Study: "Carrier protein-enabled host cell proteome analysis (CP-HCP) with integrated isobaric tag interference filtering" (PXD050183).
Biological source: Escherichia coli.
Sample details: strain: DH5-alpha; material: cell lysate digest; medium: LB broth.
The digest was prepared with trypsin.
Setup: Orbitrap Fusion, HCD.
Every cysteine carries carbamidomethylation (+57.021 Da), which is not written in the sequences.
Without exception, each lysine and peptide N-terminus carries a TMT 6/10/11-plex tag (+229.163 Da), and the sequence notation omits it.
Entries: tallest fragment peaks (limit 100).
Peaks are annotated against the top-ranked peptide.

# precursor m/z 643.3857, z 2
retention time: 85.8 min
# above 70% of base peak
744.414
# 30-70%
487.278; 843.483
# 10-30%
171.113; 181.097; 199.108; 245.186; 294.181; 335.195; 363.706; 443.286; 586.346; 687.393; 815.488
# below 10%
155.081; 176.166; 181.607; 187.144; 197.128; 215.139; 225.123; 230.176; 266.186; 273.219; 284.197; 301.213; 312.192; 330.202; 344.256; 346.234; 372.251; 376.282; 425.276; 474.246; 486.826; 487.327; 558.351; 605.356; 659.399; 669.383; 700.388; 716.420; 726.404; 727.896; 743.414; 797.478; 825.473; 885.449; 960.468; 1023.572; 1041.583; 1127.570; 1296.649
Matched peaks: 245.186: y2, 346.234: y3, 443.286: b2, 744.414: b5, 843.483: b6, 1041.583: b8, 425.276: b2-H2O, 726.404: b5-H2O, 363.706: b5-H2O 2+, 825.473: b6-H2O, 1023.572: b8-H2O, 716.420: a5, 815.488: a6, 171.113: internal PT-CO, 181.097: internal PT-H2O, 187.144: internal TL-CO, 197.128: internal VP, 199.108: internal PT, 215.139: internal TL, 294.181: internal PTL-H2O, 312.192: internal PTL
Plausible peptides:
- RGVDSVPTLL (0.65)
- RGDVSVPTLL (0.10)
The order of two neighbouring residues is in doubt.
Measured neutral mass: 1284.757 Da